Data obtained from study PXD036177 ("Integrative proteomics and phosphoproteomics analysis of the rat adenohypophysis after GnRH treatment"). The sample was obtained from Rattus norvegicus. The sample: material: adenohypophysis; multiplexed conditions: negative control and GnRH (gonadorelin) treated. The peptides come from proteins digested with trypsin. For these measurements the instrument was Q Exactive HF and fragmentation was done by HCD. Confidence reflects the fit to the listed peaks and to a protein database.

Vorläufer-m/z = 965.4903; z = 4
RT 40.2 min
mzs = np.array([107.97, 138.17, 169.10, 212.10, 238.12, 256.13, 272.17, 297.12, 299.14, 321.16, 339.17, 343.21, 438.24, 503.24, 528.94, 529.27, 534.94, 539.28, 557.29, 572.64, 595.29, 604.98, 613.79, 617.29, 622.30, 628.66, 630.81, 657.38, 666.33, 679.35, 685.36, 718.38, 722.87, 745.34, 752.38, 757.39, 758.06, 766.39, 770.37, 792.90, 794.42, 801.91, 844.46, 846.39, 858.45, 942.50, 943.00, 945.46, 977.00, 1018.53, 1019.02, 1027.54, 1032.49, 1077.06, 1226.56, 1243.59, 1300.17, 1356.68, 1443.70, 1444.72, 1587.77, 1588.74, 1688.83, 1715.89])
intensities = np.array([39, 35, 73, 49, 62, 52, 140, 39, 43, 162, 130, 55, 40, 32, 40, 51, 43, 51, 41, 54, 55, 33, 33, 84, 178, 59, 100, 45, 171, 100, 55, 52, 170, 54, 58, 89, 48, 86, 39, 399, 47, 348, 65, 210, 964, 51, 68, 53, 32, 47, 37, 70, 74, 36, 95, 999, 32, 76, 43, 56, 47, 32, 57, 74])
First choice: [+229.1629]-ALGADHEEHAALSAIPASTVTGSSLPNSVTQNC[+57.0215]APR
Match confidence: almost certain
Chemical formula: C159[13C]4H265N48[15N]O57S | Backbone bonds with an ion: 23 of 35 | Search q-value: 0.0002 | Precursor neutral mass: 3857.932 Da | Order not shown by the fragments: A1-D5, H6-H9, S18-V20, G22-S23, P26-N27, P35-R36
Assigned peaks: 272.17 (y2) | 343.21 (y3) | 503.24 (y4) | 617.29 (y5) | 745.34 (y6) | 846.39 (y7) | 945.46 (y8) | 1032.49 (y9) | 1243.59 (y11) | 622.30 (y11^2) | 1356.68 (y12) | 1443.70 (y13) | 1587.77 (y15) | 1688.83 (y16) | 1300.17 (y26^2) | 657.38 (b5) | 595.29 (b9^2) | 630.81 (b10^2) | 666.33 (b11^2) | 1444.72 (b12) | 722.87 (b12^2) | 766.39 (b13^2) | 801.91 (b14^2) | 534.94 (b14^3) | 1715.89 (b15) | 858.45 (b15^2) | 572.64 (b15^3) | 604.98 (b16^3) | 942.50 (b17^2) | 628.66 (b17^3) | 758.06 (b21^3) | 1226.56 (y11-NH3) | 613.79 (y11-NH3^2) | 757.39 (b13-H2O^2) | 792.90 (b14-H2O^2) | 977.00 (b18-H2O^2) | 1027.54 (b19-H2O^2) | 1077.06 (b20-H2O^2) | 169.10 (PA internal) | 212.10 (PN internal) | 238.12 (PAS-H2O internal) | 256.13 (PAS internal) | 299.14 (PNS internal) | 943.00 (b17^2 M+1)